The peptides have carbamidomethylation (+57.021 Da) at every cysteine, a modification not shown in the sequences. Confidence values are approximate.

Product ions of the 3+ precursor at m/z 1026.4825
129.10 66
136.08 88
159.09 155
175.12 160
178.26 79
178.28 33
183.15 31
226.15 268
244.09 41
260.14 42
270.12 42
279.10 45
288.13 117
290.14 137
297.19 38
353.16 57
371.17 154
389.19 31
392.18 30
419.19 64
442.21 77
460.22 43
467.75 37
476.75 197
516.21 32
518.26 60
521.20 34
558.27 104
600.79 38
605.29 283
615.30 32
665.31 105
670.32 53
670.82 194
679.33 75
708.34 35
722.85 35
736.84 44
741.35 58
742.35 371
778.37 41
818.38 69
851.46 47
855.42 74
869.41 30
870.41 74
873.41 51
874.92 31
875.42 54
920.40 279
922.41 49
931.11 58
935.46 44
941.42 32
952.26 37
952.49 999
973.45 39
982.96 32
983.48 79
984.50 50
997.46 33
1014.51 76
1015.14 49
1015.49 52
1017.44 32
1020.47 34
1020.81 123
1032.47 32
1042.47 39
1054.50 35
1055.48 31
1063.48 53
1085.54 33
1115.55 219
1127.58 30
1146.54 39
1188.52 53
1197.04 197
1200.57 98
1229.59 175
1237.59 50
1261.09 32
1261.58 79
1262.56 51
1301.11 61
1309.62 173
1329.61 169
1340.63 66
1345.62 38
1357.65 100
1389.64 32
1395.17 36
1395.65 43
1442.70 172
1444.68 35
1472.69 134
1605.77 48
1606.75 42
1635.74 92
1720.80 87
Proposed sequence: WTTAPKPTMADELYDQNYPIHSVEDR, probability 0.99
Mods: none; Molecular formula: C136H201N35O45S; Share of listed intensity explained: 78%; Bond coverage: 22 of 25; From protein: Glycine amidinotransferase, mitochondrial (Gatm, Q9D964); Residues: 210-235; Protein's organism: Mus musculus
Annotated peaks: imm Y 136.08, imm W 159.09, y1 175.12, int(PK) 226.15, int(DQ) 244.09, a2 260.14, b2-H2O 270.12, int(YD) 279.10, b2 288.13, y2 290.14, int(APK) 297.19, b3-H2O 371.17, b3 389.19, int(LYD) 392.18, y3 419.19, b4-H2O 442.21, b4 460.22, y8-H2O 2+ 467.75, y8 2+ 476.75, int(PTMAD) 516.21, y4 518.26, int(YDQN) 521.20, y9 2+ 558.27, b11 2+ 600.79, y5 605.29, y10 2+ 615.30, b12 2+ 665.31, y11-H2O 2+ 670.32, y11-NH3 2+ 670.82, y11 2+ 679.33, y12 2+ 736.84, y6 742.35, y13 2+ 818.38, y7 855.42, y14 2+ 874.92, y14 2+ iso1 875.42, y8-NH3 935.46, y8 952.49, b9 1014.51, p-H2O 3+ 1020.47, p-NH3 3+ 1020.81, y17 2+ 1032.47, b18 2+ 1063.48, b10 1085.54, y9 1115.55, y20-NH3 2+ 1188.52, y20 2+ 1197.04, b11 1200.57, y10 1229.59, y21 2+ 1261.09, y21 2+ iso1 1261.58, y22-NH3 2+ 1301.11, y22 2+ 1309.62, b12 1329.61, y11-NH3 1340.63, y11 1357.65, y24 2+ 1395.65, b13 1442.70, y12 1472.69, b14 1605.77, y13 1635.74, b15 1720.80

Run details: The biological source of the sample is Mus musculus. Sample details: material: kidney; time: adult; extract: 80S ribosome (monosome) proteins. The proteins were cleaved with trypsin. The mass spectrometer used was Orbitrap Fusion Lumos, with HCD as the fragmentation method.